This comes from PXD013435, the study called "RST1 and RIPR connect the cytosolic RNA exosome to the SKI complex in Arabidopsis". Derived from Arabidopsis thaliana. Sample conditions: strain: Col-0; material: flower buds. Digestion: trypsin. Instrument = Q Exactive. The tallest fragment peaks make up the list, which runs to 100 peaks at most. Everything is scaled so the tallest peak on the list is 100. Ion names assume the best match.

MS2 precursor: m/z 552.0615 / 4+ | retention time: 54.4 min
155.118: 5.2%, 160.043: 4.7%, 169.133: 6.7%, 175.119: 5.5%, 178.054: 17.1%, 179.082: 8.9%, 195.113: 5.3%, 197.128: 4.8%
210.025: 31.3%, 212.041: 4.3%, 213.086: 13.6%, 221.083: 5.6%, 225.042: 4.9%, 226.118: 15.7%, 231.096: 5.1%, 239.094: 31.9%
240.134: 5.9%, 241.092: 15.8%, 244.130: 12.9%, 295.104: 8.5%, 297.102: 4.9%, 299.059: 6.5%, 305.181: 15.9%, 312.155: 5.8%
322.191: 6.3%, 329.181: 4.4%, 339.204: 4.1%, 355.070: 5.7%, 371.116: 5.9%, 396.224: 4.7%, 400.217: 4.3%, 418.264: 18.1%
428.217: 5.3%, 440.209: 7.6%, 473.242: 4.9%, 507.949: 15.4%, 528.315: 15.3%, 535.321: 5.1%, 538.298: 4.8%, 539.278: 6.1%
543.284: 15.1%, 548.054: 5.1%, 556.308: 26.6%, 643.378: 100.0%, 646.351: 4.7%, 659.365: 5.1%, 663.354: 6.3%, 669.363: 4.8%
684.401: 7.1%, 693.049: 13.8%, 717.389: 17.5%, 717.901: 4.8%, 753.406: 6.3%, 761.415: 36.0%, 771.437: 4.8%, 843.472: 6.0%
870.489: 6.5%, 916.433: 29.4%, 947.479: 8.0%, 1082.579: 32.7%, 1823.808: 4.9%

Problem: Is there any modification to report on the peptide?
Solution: No modification to report.

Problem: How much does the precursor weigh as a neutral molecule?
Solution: That works out to 2204.217 Da: (m/z − 1.00728) × 4.

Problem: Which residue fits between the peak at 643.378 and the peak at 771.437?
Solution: The separation is 128.059, consistent with glutamine (Q) at residue mass 128.059.

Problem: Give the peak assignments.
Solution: 169.133 internal PV-CO, 197.128 internal PV, 213.086 internal PD, 226.118 internal QP, 244.130 internal DK, 305.181 y(3), 312.155 internal PVD, 322.191 y(6)²⁺, 339.204 internal PQL, 396.224 internal PQLG, 400.217 b(4), 418.264 y(4), 440.209 b(5)-NH3, 507.949 y(14)³⁺, 528.315 y(5)-H2O, 538.298 b(6)-H2O, 539.278 b(6)-NH3, 556.308 b(6), 643.378 y(6), 659.365 b(13)-H2O²⁺, 663.354 y(12)²⁺, 669.363 y(19)³⁺, 684.401 b(7), 693.049 y(20)³⁺, 717.901 b(14)²⁺, 761.415 y(14)²⁺, 771.437 y(7), 1082.579 y(10)

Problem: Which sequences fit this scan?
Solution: KAAEGVKPVDKPDVQPQLGTK
Chance of being right: 99%